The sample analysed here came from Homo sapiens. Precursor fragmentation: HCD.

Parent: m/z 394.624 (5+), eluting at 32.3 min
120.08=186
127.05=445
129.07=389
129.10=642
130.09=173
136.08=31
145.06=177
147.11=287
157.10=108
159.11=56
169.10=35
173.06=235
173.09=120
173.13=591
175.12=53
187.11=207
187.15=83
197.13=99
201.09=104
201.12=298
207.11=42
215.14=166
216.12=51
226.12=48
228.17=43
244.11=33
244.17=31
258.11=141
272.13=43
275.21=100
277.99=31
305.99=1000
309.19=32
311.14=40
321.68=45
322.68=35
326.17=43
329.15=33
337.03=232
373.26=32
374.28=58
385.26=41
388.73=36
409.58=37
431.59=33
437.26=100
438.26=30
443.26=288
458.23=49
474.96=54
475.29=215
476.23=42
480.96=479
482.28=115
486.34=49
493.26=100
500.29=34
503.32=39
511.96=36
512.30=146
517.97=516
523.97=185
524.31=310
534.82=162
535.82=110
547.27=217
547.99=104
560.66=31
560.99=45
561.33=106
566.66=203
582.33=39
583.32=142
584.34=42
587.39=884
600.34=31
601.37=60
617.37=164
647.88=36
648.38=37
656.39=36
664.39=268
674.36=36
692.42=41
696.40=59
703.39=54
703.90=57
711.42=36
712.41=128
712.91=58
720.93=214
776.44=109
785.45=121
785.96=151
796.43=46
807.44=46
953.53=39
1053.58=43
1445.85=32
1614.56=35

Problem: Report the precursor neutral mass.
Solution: The expression (m/z − 1.00728) × 5 evaluates to 1968.084 Da.

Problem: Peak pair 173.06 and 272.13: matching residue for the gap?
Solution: The spacing of 99.07 matches valine (V), whose residue mass is 99.07.

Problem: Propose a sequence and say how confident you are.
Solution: GDVGAELTRPLDKNEVKK
Match confidence: almost certain

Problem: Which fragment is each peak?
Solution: y1+ = 147.11; y2+ = 275.21; y3+ = 374.28; y4+ = 503.32; y5+ = 617.37; y5++ = 309.19; y9++ = 535.82; y10+++ = 409.58; y11++ = 664.39; y11+++ = 443.26; y12++ = 720.93; y12+++ = 480.96; y13++ = 785.45; y13+++ = 523.97; y15+++ = 566.66; b2+ = 173.06; b3+ = 272.13; b4+ = 329.15; y1-H2O+ = 129.10; y1-NH3+ = 130.09; y5-NH3+ = 600.34; b4-H2O+ = 311.14; a2+ = 145.06; int GAE = 258.11; int PLD = 326.17; int RPLD = 482.28; int ELTR = 500.29; y13+++ iso1 = 524.31; y13++ iso1 = 785.96

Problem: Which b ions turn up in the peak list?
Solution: b2, b3 and b4.

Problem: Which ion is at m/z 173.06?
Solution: The ion b2+ gives the peak at m/z 173.06; it corresponds to the first 2 residues (GD), charge 1+.

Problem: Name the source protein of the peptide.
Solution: ATP-dependent RNA helicase SUPV3L1, mitochondrial (SUPV3L1, Q8IYB8), residues 78 to 95.

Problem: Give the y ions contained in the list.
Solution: y1, y2, y3, y4, y5, y9, y10, y11, y12, y13 and y15.